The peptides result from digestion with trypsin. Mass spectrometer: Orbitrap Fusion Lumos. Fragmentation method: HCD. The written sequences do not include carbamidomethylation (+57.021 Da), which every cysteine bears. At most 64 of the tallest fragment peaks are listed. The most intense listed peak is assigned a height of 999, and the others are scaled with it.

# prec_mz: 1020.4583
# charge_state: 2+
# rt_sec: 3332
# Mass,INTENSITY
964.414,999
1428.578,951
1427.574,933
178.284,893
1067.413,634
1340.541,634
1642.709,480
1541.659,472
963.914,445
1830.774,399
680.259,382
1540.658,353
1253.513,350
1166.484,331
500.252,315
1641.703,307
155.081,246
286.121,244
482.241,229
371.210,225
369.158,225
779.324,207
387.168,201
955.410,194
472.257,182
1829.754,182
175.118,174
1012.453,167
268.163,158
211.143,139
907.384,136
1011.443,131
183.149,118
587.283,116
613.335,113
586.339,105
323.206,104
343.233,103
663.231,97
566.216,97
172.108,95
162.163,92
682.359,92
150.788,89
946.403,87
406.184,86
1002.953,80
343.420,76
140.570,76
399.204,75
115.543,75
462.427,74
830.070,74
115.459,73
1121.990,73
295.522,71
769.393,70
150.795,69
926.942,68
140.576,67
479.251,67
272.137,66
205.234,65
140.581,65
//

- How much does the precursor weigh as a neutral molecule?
  Neutral mass: 2038.902 Da; formula: (m/z − 1.00728) × 2.

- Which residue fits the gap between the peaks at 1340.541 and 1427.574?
  Gap: 87.033 | Match: serine (S) | Residue mass: 87.032

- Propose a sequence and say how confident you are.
  IPGMTLSSSVCQVNCCAR
How sure: almost certain
Other candidates: none in contention

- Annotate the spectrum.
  {"int. PG": 155.08, "y1+": 175.12, "a2+": 183.15, "b2+": 211.14, "b3+": 268.16, "int. PGM": 286.12, "a4+": 371.21, "int. PGMT": 387.17, "b4+": 399.20, "y3+": 406.18, "a5+": 472.26, "b5-H2O+": 482.24, "b5+": 500.25, "y4+": 566.22, "int. PGMTLS": 587.28, "b6+": 613.34, "y5-NH3+": 663.23, "y5+": 680.26, "b7-H2O+": 682.36, "b8-H2O+": 769.39, "y6+": 779.32, "y7+": 907.38, "y17++": 963.91, "y17++ M+1": 964.41, "precursor-H2O++": 1011.44, "y8+": 1067.41, "y9+": 1166.48, "y10+": 1253.51, "y11+": 1340.54, "y12+": 1427.57, "y12+ M+1": 1428.58, "y13+": 1540.66, "y13+ M+1": 1541.66, "y14+": 1641.70, "y14+ M+1": 1642.71, "y16+": 1829.75}

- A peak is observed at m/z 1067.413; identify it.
  The peak at m/z 1067.413 belongs to y8+, i.e. the last 8 residues (CQVNCCAR), charge 1+.